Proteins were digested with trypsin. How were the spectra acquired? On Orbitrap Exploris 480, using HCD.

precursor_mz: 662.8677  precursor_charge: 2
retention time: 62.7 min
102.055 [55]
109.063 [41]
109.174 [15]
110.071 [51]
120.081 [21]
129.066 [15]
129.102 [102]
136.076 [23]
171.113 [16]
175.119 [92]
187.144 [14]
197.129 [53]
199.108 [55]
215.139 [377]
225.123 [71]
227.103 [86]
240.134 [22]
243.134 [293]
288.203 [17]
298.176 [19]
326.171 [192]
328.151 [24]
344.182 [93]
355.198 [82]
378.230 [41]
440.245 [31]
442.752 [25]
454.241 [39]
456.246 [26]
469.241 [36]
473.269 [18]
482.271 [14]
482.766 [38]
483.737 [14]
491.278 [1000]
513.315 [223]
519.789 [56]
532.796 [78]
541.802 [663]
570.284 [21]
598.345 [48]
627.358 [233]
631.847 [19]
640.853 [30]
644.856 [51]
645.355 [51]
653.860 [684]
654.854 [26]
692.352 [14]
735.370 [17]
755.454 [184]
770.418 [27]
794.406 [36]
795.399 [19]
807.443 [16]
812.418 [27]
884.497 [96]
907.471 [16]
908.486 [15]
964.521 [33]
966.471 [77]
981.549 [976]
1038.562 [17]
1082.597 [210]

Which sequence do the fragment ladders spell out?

The uncharged mass of the precursor at m/z 662.8677 (2+) is 1323.721 Da.

The y ladder begins at 19.018 (water plus a proton) and is read from the C-terminus:
y1 175.119: +156.101 = R
y2 288.203: +113.084 = L/I
y4 513.315: +225.112 = perhaps P + Q (order unknown)
y5 627.358: +114.043 = N
y6 755.454: +128.096 = K
y7 884.497: +129.043 = E
y8 981.549: +97.052 = P
y9 1082.597: +101.048 = T
MH+ minus the last y ion: 242.13 = perhaps E + L/I, or K + N (order unknown)

b ladder, starting at 1.007 for a proton, read from the N-terminus:
b2 243.134: +242.127 = perhaps E + L/I, or K + N (order unknown)
b3 344.182: +101.048 = T
b5 570.284: +226.102 = perhaps E + P (order unknown)
b7 812.418: +242.134 = perhaps E + L/I, or K + N (order unknown)

These steps get as far as (242.127 Da)TPEKN(225.112 Da)LR, leaving the gaps open. Leu and Ile weigh the same, so both are written L.

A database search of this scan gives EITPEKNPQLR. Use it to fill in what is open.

242.127 = EI (calculated 242.127)
225.112 = PQ (calculated 225.111)
Whole peptide: calculated 1323.715 Da, measured 1323.721.

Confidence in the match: almost certain
Assignments:
* 175.12 = y1
* 288.20 = y2
* 513.32 = y4
* 627.36 = y5
* 755.45 = y6
* 378.23 = y6^2
* 884.50 = y7
* 442.75 = y7^2
* 981.55 = y8
* 491.28 = y8^2
* 1082.60 = y9
* 541.80 = y9^2
* 598.35 = y10^2
* 243.13 = b2
* 344.18 = b3
* 570.28 = b5
* 812.42 = b7
* 964.52 = y8-NH3
* 482.27 = y8-H2O^2
* 482.77 = y8-NH3^2
* 532.80 = y9-H2O^2
* 225.12 = b2-H2O
* 326.17 = b3-H2O
* 794.41 = b7-H2O
* 102.06 = a1
* 215.14 = a2
* 653.86 = precursor-H2O^2
* 171.11 = int TP-CO
* 199.11 = int TP
* 227.10 = int PE
* 328.15 = int TPE
* 355.20 = int PEK
* 456.25 = int TPEK
* 469.24 = int PEKN